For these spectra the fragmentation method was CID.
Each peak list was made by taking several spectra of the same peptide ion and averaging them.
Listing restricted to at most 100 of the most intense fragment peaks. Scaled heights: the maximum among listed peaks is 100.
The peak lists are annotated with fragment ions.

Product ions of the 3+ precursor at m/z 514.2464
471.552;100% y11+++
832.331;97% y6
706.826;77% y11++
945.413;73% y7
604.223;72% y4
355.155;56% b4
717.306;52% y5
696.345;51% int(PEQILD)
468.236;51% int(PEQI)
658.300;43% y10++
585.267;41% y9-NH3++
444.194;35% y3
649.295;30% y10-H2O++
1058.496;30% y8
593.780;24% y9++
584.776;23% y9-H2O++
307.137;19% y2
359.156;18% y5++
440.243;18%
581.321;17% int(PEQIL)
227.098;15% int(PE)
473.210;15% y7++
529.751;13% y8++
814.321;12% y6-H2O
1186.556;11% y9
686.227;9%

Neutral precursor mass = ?
Take the m/z, subtract 1.00728, multiply what remains by 3, and you get 1539.717 Da.

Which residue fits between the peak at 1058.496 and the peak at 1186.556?
Observed difference: 128.060. Matching residue: glutamine (Q). Residue mass: 128.059.

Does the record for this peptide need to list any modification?
Yes, carbamidomethylation on C10 and carbamidomethylation on C12.

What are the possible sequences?
#1 GAPEQILDLC[Carbamidomethyl]HC[Carbamidomethyl]K (99%)